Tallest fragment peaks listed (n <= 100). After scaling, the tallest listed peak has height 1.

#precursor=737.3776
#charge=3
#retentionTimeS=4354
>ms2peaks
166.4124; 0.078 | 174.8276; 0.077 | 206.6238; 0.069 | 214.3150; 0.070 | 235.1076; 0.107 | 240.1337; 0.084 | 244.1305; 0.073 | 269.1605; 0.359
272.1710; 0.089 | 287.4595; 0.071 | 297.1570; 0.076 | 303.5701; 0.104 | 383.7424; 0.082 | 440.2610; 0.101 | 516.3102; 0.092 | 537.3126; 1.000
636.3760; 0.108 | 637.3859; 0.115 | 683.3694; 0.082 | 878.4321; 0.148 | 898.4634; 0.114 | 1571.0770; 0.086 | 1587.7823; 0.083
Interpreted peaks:
| m/z | ion |
|---|---|
| 537.3126 | y5 |
| 269.1605 | y5++ |
| 636.3760 | y6 |
| 440.2610 | y4 |
| 272.1710 | y2 |
| 244.1305 | b3 |
Proposed sequence: AATPASAPLVDFGNDFVPPAPR
Confidence: 90%
Other candidates: n/a
Modifications: none
Elemental formula: C101H152N26O30
Precursor mass error: -2.6 ppm
Intensity explained: 53%
Cleavages seen: 5 of 21
Protein's organism: Bos taurus

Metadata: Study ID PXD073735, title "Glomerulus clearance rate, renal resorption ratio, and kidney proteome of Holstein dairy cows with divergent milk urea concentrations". Sample species: Bos taurus. Sample conditions: strain: German Holstein; material: kidney cortex and medulla; medium: total mixed ration, 15% crude protein. enzyme=trypsin. These spectra were measured on Q Exactive HF.